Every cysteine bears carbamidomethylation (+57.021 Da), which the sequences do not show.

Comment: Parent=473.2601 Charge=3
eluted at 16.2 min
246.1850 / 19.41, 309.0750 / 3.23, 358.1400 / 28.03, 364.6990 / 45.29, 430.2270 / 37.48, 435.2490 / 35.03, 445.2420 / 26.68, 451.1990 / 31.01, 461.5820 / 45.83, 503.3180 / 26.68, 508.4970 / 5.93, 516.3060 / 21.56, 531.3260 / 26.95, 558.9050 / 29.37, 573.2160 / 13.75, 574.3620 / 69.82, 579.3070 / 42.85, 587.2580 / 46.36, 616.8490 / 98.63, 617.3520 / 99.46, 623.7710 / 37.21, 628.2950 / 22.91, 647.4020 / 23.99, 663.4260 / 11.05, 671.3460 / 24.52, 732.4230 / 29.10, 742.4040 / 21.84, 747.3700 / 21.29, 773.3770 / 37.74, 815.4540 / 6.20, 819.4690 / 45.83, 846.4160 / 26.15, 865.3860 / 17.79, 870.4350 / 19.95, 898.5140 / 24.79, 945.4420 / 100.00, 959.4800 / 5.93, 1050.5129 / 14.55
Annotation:
y2 246.1850
y5 503.3180
y6 574.3620
y8 732.4230
y9 819.4690
y13²⁺ 616.8490
y14³⁺ 435.2490
b5 358.1400
b9 773.3770
y13²⁺+i 617.3520
Candidate: GGAGDIKSSAAASVVK
Posterior probability: 99%
Chemical formula: C59H104N18O22; Calculated monoisotopic mass: 1416.7573 Da; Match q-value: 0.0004; Protein: Uncharacterized protein (CHLRE_12g509750v5, A8IKI9); Residues the ladder does not order: G4-D5, I6-K7, A12-V14, V15-K16

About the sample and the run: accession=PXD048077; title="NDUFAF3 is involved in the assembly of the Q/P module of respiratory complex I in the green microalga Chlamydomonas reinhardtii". Taxonomy: Chlamydomonas reinhardtii. Sample conditions: material: purified mitochondria; extract: immunoprecipitation eluate. The peptides come from proteins digested with trypsin. Data were collected on Q Exactive.